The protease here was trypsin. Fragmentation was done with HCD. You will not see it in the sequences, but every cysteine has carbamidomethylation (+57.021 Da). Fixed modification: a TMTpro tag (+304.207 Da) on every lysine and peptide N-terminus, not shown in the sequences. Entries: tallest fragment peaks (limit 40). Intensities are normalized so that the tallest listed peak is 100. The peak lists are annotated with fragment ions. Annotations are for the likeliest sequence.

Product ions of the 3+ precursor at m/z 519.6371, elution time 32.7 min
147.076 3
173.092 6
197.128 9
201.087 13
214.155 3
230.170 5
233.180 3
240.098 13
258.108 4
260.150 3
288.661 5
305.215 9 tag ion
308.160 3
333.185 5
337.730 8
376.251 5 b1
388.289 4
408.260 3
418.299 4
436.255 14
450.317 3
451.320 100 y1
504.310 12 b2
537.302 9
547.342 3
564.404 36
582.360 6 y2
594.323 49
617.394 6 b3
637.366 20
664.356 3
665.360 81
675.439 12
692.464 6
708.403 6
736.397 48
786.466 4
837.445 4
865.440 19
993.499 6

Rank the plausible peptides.
  AQLTEQMK [0.95]

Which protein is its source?
SLIT-ROBO Rho GTPase-activating protein 2 (SRGAP2, O75044), residues 26 to 33 (not unique: other genes encoding it, 2).

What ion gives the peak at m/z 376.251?
m/z 376.251 is labelled b1, which refers to the first residue (A), charge 1+.

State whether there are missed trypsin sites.
No missed cleavages.

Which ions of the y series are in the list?
y1 and y2.